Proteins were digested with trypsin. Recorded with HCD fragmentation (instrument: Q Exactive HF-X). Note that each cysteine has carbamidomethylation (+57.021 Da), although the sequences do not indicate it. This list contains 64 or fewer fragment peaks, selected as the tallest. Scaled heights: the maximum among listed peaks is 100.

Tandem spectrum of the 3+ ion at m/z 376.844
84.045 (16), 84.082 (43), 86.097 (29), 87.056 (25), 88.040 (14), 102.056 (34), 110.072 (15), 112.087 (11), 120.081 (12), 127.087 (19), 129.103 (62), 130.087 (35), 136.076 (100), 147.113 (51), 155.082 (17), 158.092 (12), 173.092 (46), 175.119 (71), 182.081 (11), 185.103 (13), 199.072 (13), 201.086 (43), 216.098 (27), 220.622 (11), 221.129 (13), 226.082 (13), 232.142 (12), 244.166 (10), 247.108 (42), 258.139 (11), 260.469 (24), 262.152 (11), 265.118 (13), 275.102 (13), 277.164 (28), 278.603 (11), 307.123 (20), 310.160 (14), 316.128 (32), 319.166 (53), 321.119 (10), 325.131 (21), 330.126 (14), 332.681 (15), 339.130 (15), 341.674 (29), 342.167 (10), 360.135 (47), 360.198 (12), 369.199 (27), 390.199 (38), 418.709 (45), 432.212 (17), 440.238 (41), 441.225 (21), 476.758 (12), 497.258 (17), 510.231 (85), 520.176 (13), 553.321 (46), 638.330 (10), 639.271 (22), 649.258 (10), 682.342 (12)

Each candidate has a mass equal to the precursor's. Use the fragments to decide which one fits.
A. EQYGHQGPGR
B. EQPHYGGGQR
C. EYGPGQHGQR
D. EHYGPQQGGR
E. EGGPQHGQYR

C. Series b and y, matched ions: 2 for A, 2 for B, 7 for C, 2 for D and 1 for E.

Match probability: 99%
Fragment annotation: {"175.12": "y1", "360.20": "y3", "497.26": "y4", "682.34": "y6", "341.67": "y6(2+)", "390.20": "y7(2+)", "260.47": "y7(3+)", "418.71": "y8(2+)", "158.09": "y1-17", "275.10": "b2-18", "102.06": "a1", "265.12": "a2", "84.05": "immonium E-18", "110.07": "immonium H", "112.09": "immonium R-17", "136.08": "immonium Y"}